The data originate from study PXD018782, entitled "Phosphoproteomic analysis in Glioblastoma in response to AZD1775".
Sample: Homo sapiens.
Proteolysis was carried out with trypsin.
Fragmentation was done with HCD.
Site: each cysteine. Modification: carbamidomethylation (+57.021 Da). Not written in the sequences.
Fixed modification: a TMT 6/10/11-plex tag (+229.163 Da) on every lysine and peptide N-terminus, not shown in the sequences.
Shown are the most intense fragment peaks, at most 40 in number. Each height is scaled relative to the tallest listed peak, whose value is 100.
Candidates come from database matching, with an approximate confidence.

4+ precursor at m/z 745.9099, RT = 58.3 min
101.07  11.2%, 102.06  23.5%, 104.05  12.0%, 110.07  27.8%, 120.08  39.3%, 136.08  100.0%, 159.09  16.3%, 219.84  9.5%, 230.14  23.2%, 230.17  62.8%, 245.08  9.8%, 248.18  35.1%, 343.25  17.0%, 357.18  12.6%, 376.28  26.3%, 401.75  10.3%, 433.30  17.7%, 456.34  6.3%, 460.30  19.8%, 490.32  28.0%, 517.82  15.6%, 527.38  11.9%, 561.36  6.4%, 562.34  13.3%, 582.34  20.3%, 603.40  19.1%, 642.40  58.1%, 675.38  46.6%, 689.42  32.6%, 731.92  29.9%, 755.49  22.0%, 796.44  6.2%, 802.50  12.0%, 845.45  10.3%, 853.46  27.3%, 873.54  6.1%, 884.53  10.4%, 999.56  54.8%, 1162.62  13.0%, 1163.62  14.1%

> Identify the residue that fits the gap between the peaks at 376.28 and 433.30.
The match is glycine (G): gap 57.02, residue mass 57.02.

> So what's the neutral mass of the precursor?
2979.610 Da, calculated as (m/z − 1.00728) × 4.

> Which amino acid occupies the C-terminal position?
Lysine, symbol K.

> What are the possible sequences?
ILADLEDYLNELWEDKEGK, probability 0.99

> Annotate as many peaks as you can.
136.08	imm. Y
230.17	whole tag
642.40	b_4
999.56	b_7
675.38	y_7^2
731.92	y_8^2
853.46	y_10^2
376.28	y_1
102.06	imm. E
755.49	b_5
582.34	y_6^2
460.30	y_4^2
433.30	y_2
343.25	b_1
159.09	imm. W
517.82	y_5^2
1163.62	b_8+i
562.34	y_3
1162.62	b_8
357.18	LNE internal
527.38	b_3
884.53	b_6
245.08	ED internal
456.34	b_2
796.44	y_9^2

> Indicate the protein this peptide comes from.
Eukaryotic translation initiation factor 3 subunit C-like protein (EIF3CL, B5ME19), residues 109 to 127 (other genes whose proteins hold it: 1).

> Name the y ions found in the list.
y1, y2, y3, y4, y5, y6, y7, y8, y9 and y10.

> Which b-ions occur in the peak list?
b1, b2, b3, b4, b5, b6, b7 and b8.

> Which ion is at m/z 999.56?
The ion observed at m/z 999.56 is b_7. It represents the first 7 residues (ILADLED), charge 1+.